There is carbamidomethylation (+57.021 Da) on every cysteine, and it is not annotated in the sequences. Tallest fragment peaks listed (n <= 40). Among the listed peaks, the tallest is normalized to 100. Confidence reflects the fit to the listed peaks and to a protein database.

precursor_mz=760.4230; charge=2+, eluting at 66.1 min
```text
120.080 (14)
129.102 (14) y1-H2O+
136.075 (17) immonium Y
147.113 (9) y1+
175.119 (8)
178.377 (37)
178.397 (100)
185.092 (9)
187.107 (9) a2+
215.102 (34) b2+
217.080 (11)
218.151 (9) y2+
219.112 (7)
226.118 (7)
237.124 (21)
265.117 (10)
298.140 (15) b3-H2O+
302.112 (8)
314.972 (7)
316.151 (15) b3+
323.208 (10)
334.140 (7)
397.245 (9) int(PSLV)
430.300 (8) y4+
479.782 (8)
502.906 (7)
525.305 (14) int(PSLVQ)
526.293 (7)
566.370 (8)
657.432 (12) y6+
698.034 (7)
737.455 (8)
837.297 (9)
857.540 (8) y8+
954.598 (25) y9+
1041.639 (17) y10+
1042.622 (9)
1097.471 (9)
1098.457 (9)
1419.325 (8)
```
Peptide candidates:
1) VDTYSPSLVQLVAK: secure, 99%
Modified residues: none | Calculated mass: 1518.8294 Da | Precursor error: +1.4 ppm | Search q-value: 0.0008 | Protein match: Proactivator polypeptide-like 1 (PSAPL1, Q6NUJ1) | Order not fixed by the main ion series: V1-D2, S7-L8, V9-Q10, L11-V12

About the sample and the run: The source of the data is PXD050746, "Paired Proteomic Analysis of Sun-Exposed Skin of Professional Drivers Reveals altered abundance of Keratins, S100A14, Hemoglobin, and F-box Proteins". Derived from Homo sapiens. Facial skin collected by microdermabrasion-like sampling; bead-vortex lysis, RapiGest extraction, reduction, alkylation, trypsin digestion, desalting; nanoLC-MS/MS data-dependent acquisition on Orbitrap Fusion Lumos, label-free XIC quantitation in PatternLab V. Recorded for this sample: material: facial skin (microdermabrasion sample). Enzyme: trypsin. Precursors were fragmented using HCD; instrument: Orbitrap Fusion Lumos.